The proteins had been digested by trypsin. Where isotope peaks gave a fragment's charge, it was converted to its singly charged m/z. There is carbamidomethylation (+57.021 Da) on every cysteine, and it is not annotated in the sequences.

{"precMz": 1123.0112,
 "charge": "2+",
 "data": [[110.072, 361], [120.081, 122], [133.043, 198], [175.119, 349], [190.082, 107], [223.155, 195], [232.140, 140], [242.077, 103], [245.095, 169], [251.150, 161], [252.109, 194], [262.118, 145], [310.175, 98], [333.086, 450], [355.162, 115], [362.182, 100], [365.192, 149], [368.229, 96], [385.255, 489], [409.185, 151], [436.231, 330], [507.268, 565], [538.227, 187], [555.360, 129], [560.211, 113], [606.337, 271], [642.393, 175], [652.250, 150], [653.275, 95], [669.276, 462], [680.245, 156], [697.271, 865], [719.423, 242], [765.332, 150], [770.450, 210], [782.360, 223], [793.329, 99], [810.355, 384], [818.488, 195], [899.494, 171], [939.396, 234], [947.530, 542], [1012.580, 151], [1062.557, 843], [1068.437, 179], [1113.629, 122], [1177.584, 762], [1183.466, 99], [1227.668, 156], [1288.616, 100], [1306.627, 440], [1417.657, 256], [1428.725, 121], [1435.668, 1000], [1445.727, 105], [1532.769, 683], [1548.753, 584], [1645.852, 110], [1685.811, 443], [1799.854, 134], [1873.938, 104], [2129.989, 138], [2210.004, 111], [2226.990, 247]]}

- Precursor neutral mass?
  2244.008 Da, i.e. (m/z − 1.00728) × 2.

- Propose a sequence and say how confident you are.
  DGCLNHIEEN[+0.9840]DEVLVAGFGR
Chance of being right: 99%

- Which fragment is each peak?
  110.072 = imm. H, 120.081 = imm. F, 133.043 = imm. C(cam), 175.119 = y1, 223.155 = internal-HI-CO, 232.140 = y2, 251.150 = internal-HI, 252.109 = internal-NH, 262.118 = internal-GFG, 333.086 = b3, 362.182 = y3-NH3, 365.192 = internal-LNH, 436.231 = y4, 507.268 = y5, 560.211 = b5, 606.337 = y6, 669.276 = a6, 680.245 = b6-NH3, 697.271 = b6, 719.423 = y7, 782.360 = a7, 793.329 = b7-NH3, 810.355 = b7, 818.488 = y8, 939.396 = b8, 947.530 = y9, 1062.557 = y10, 1068.437 = b9, 1177.584 = y11, 1183.466 = b10, 1288.616 = y12-H2O, 1306.627 = y12, 1417.657 = y13-H2O, 1435.668 = y13, 1548.753 = y14, 1685.811 = y15, 1799.854 = y16, 2129.989 = y19

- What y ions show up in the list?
  y1, y2, y4, y5, y6, y7, y8, y9, y10, y11, y12, y13, y14, y15, y16 and y19.

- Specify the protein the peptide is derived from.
  Small ribosomal subunit protein uS12 (RpS23, Q962Q7, Spodoptera frugiperda), residues 88 to 107; number of other genes with the same peptide: 2.

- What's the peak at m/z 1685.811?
  The ion at m/z 1685.811 is y15, corresponding to the last 15 residues (HIEENDEVLVAGFGR), charge 1+.

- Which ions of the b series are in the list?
  b3, b5, b6, b7, b8, b9 and b10.